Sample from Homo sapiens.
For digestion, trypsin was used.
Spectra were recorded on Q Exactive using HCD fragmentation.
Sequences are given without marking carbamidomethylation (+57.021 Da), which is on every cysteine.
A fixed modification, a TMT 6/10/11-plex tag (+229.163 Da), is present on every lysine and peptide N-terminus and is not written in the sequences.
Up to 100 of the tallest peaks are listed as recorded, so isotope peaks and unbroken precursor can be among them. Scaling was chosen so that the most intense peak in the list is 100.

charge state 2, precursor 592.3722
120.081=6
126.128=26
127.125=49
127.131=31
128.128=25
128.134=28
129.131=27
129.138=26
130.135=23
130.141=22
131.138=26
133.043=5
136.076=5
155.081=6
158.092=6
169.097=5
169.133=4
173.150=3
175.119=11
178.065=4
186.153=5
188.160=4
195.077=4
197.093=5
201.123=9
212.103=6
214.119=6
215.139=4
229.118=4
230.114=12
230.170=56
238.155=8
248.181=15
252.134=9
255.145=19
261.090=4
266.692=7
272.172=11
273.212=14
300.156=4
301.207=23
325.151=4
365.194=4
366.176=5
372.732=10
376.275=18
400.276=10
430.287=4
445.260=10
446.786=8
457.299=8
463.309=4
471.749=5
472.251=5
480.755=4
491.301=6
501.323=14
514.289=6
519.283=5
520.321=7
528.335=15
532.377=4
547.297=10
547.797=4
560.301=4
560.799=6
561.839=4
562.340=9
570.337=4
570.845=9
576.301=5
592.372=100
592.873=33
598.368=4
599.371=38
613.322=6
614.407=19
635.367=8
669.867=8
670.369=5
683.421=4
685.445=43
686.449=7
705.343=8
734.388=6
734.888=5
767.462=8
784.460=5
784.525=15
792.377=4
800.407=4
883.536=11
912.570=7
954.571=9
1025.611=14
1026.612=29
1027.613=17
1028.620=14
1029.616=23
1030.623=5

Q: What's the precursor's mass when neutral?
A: (m/z − 1.00728) × 2 = 1182.730 Da.

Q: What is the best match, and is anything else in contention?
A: AVTLAVQPR
Est. probability: 0.99
Competing matches: nothing close

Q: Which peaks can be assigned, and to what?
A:
175.119: y1
272.172: y2
570.337: y5
683.421: y6
784.460: y7
883.536: y8
301.207: b1
400.276: b2
501.323: b3
614.407: b4
685.445: b5
912.570: b7
158.092: y1-NH3
255.145: y2-NH3
273.212: a1
592.372: prec^2+
230.170: cleaved tag
126.128: tag reporter
127.125: tag reporter
127.131: tag reporter
128.128: tag reporter
128.134: tag reporter
129.131: tag reporter
129.138: tag reporter
130.135: tag reporter
130.141: tag reporter
131.138: tag reporter
592.873: prec^2+ 13C
686.449: b5 13C

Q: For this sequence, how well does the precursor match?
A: Expected m/z 592.3716; deviation +0.9 ppm.